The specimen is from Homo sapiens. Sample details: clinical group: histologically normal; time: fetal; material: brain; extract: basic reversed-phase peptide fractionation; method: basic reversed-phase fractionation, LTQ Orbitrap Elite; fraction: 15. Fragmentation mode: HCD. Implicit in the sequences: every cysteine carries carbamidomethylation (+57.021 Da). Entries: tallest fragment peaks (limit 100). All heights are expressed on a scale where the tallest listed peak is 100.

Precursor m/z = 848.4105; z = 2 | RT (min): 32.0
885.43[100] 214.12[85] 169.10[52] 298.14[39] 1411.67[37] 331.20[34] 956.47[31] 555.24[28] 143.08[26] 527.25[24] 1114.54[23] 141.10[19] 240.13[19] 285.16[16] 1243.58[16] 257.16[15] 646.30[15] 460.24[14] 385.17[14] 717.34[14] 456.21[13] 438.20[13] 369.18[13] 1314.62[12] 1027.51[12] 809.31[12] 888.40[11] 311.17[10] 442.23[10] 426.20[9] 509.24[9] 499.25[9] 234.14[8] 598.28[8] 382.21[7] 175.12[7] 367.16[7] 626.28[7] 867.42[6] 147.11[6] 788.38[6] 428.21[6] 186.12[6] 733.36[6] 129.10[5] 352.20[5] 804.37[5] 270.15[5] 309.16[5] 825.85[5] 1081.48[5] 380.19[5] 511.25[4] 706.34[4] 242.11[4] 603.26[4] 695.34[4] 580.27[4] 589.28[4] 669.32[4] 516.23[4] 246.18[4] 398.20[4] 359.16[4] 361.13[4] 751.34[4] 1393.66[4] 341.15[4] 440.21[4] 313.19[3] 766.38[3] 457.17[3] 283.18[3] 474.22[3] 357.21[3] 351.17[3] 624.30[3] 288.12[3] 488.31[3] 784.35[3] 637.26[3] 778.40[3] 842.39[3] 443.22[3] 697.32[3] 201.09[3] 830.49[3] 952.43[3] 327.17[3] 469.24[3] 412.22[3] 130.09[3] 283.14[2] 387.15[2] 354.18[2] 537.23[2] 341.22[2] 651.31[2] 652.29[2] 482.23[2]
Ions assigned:
m/z 885.43: y9
m/z 214.12: b3
m/z 169.10: int. AP
m/z 298.14: int. PAE
m/z 1411.67: y15
m/z 331.20: y3
m/z 956.47: y10
m/z 555.24: int. PAAGEE
m/z 143.08: b2
m/z 527.25: int. PAESAA
m/z 1114.54: y12
m/z 141.10: int. AP-CO
m/z 240.13: int. AAP
m/z 285.16: b4
m/z 1243.58: y13
m/z 257.16: a4
m/z 646.30: y6
m/z 460.24: y4
m/z 385.17: int. PAES
m/z 717.34: y7
m/z 456.21: int. PAESA
m/z 369.18: int. APAE
m/z 1314.62: y14
m/z 1027.51: y11
m/z 311.17: int. AAAP
m/z 442.23: y4-H2O
m/z 426.20: int. PAAGE
m/z 234.14: y2
m/z 382.21: b5
m/z 867.42: y9-H2O
m/z 147.11: y1
m/z 788.38: y8
m/z 186.12: a3
m/z 129.10: y1-H2O
m/z 706.34: y15^2+
m/z 589.28: y5
m/z 669.32: b8
m/z 359.16: int. AESA
m/z 1393.66: y15-H2O
m/z 313.19: y3-H2O
m/z 288.12: int. AES
m/z 443.22: y9^2+
m/z 201.09: int. AE
m/z 327.17: int. SAAP
m/z 130.09: y1-NH3
m/z 387.15: int. AGEE
m/z 651.31: b8-H2O
Sequences that fit: {"AAAAPAESAAPAAGEEPSK": "99%"}
Modifications: none; Molecular formula: C71H114N20O28; Theoretical neutral mass: 1694.8111 Da; Mass error: -2.8 ppm; Bonds covered: 17 of 18; Source protein: Brain acid soluble protein 1 (BASP1, P80723); Protein's organism: Homo sapiens